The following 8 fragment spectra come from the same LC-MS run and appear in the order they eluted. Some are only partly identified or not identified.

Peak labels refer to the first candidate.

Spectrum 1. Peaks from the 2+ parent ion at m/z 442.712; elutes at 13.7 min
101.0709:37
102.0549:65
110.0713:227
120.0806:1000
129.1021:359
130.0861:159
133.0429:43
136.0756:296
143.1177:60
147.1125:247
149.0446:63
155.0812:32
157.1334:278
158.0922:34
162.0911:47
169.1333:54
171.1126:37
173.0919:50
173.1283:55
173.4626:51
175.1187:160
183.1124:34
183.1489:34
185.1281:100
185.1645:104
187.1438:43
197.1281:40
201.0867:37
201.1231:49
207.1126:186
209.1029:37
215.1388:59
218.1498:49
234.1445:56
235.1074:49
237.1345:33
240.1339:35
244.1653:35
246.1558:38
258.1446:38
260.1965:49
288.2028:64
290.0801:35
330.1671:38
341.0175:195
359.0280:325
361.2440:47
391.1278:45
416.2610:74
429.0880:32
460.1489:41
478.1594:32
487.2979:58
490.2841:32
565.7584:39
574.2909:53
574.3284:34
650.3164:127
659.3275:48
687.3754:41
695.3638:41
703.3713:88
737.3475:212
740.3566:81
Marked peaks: 147.1125 -> y1 +K; 260.1965 -> y2 +I; 361.2440 -> y3 +T; 490.2841 -> y4 +E; 650.3164 -> y5 +C(+57.02); 737.3475 -> y6 +S; 235.1074 -> b2 +FS; 129.1021 -> y1-H2O; 130.0861 -> y1-NH3; 237.1345 -> y4-NH3²⁺; 207.1126 -> a2; 391.1278 -> internal C(+57.02)ET; 478.1594 -> internal SC(+57.02)ET; 102.0549 -> Imm-E; 120.0806 -> Imm-F; 133.0429 -> Imm-C(cam)
Best match: FSC(+57.02)ETIK
P(correct): 95%
Bond coverage: 6 of 6

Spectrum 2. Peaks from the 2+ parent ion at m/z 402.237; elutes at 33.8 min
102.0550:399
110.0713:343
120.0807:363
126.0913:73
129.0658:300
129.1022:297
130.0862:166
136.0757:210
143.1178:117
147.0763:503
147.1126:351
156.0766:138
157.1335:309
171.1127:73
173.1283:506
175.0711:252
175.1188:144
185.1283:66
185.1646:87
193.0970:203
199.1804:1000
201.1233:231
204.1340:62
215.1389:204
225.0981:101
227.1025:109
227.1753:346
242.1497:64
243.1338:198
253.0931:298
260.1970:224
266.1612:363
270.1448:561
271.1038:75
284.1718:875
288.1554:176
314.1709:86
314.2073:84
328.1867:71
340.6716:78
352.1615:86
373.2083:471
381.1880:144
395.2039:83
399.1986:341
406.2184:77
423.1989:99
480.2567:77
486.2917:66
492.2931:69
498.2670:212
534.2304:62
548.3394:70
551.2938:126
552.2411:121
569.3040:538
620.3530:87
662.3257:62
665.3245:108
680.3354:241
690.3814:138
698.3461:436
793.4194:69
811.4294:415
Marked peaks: none
Best match: unknown

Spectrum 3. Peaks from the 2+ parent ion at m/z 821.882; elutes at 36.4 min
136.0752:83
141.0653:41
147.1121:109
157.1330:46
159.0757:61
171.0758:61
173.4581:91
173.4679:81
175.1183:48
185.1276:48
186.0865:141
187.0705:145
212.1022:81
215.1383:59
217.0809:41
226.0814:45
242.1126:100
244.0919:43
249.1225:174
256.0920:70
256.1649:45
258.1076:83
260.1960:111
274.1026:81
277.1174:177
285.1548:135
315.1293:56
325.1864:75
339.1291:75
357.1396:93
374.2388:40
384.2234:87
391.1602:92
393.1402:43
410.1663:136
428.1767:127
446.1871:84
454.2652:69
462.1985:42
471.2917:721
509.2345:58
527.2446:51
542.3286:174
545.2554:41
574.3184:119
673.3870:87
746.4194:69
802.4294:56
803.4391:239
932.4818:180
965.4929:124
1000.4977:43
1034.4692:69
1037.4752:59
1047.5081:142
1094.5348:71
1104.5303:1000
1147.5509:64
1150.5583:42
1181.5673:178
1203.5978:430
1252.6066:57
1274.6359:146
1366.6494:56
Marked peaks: 147.1121 -> y1 +K; 260.1960 -> y2 +I; 673.3870 -> y6; 1252.6066 -> y11; 1366.6494 -> y12 +N; 277.1174 -> b2 +FE; 391.1602 -> b3 +N; 1147.5509 -> y10-H2O; 249.1225 -> a2; 136.0752 -> Imm-Y
Best match: FENSEEYALGNEIK
P(correct): 65%

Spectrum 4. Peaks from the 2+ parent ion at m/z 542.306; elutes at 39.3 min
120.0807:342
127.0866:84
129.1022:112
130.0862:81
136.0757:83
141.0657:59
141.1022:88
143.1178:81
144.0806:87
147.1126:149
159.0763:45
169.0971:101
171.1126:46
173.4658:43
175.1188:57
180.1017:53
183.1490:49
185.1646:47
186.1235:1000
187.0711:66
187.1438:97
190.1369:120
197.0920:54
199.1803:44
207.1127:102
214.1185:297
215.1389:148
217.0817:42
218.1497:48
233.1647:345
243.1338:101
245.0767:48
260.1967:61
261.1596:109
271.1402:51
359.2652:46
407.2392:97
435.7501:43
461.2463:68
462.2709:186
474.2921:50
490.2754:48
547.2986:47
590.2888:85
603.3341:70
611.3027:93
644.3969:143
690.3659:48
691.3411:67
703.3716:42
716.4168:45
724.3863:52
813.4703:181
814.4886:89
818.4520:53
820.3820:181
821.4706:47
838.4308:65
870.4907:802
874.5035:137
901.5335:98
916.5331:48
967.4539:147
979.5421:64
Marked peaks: 147.1126 -> y1 +K; 260.1967 -> y2 +I; 359.2652 -> y3 +V; 474.2921 -> y4 +D; 603.3341 -> y5 +E; 716.4168 -> y6 +I; 813.4703 -> y7 +P; 407.2392 -> y7²⁺; 870.4907 -> y8 +G; 435.7501 -> y8²⁺; 214.1185 -> b2 +NV; 271.1402 -> b3 +G; 129.1022 -> y1-H2O; 130.0862 -> y1-NH3; 197.0920 -> b2-NH3; 186.1235 -> a2; 215.1389 -> internal IE-CO; 217.0817 -> internal ED-CO; 243.1338 -> internal IE; 245.0767 -> internal ED
Best match: NVGPIEDVIK
P(correct): 99%
Bond coverage: 8 of 9
Probably co-isolated: IFENDPFAK (2+), giving 218.1497 -> y2; 261.1596 -> b2; 462.2709 -> y4; 691.3411 -> y6; 820.3820 -> y7; 967.4539 -> y8

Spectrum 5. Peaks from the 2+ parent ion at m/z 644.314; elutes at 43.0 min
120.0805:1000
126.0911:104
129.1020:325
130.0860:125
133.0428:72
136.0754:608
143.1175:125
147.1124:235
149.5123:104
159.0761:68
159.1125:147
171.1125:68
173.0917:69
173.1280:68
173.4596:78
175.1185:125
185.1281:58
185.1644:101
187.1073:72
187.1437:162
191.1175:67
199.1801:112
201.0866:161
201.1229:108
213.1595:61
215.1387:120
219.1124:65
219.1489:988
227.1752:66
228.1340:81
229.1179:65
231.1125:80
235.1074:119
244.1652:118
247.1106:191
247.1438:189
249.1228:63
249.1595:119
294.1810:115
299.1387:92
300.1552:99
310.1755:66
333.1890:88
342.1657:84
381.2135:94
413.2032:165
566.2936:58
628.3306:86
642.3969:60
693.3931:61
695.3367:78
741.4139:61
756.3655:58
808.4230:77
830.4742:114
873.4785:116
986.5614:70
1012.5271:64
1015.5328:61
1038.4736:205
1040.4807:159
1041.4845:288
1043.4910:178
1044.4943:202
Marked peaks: none
Best match: not identified

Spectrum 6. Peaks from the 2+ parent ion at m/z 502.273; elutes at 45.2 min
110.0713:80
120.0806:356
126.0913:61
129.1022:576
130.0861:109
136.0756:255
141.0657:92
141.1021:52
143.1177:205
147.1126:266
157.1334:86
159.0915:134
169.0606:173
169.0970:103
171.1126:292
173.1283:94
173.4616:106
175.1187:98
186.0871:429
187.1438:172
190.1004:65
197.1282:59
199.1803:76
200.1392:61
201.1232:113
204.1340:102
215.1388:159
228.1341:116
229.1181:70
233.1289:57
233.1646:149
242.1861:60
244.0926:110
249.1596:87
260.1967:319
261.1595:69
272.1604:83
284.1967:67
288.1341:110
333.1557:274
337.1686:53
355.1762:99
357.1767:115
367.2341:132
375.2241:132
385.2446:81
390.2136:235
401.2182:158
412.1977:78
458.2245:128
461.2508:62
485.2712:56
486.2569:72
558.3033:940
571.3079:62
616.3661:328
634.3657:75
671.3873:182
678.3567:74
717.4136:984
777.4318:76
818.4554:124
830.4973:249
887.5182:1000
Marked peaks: 147.1126 -> y1 +K; 204.1340 -> y2 +G; 390.2136 -> y3 +W; 461.2508 -> y4 +A; 558.3033 -> y5 +P; 671.3873 -> y6 +I; 818.4554 -> y7 +F; 186.0871 -> b2 +AN; 333.1557 -> b3 +F; 129.1022 -> y1-H2O; 130.0861 -> y1-NH3; 401.2182 -> y7-NH3²⁺; 169.0606 -> b2-NH3; 355.1762 -> internal PAW; 412.1977 -> internal PAWG; 120.0806 -> Imm-F; 159.0915 -> Imm-W
Best match: ANFIPAWGK
P(correct): 98%
Bond coverage: 7 of 8

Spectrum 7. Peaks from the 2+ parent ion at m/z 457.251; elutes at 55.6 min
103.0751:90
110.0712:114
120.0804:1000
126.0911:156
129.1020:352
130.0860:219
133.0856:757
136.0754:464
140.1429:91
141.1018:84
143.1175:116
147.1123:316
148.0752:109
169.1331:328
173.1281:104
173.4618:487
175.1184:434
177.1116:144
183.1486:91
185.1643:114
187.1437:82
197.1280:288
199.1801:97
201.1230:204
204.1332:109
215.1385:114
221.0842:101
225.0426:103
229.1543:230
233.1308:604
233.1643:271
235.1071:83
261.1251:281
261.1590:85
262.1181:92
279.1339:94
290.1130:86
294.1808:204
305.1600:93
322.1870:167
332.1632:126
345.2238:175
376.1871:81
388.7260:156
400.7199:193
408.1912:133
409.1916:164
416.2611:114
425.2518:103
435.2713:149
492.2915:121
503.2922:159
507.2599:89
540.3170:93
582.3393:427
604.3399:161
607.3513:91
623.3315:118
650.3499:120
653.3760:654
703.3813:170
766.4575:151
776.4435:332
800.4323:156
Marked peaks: 175.1184 -> y1 +R; 435.2713 -> y3 +FI; 582.3393 -> y4 +F; 653.3760 -> y5 +A; 766.4575 -> y6 +L; 261.1251 -> b2 +M(+15.99)L; 332.1632 -> b3 +A; 197.1280 -> b2-CH4SO; 233.1308 -> a2; 425.2518 -> p-CH4SO²⁺; 120.0804 -> Imm-F
Best match: M(+15.99)LAFFIR
P(correct): 75%

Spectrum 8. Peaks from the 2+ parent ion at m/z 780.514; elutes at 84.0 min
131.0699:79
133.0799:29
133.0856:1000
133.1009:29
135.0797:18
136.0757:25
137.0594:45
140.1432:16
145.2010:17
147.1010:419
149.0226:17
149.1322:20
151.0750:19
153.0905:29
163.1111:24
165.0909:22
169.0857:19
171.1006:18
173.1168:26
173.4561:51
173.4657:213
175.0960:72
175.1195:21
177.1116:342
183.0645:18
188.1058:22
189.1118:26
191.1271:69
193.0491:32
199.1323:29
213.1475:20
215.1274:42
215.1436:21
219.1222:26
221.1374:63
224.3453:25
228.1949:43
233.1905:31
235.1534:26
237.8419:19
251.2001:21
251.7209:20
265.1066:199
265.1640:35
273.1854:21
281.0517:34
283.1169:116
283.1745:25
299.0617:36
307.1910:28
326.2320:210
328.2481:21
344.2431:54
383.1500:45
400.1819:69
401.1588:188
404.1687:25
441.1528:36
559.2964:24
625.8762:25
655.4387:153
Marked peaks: none
Best match: not identified

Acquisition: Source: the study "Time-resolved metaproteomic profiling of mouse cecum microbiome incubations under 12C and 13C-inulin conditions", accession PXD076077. Cecal microbial cells incubated anaerobically at 37 °C in 10-fold diluted Gifu medium with 4 g/l inulin or U-13C-inulin; proteins trypsin-digested; label-free DDA LC-MS/MS on Orbitrap Fusion. The proteins underwent trypsin digestion. Fragment spectra were generated by HCD and measured on Orbitrap Fusion.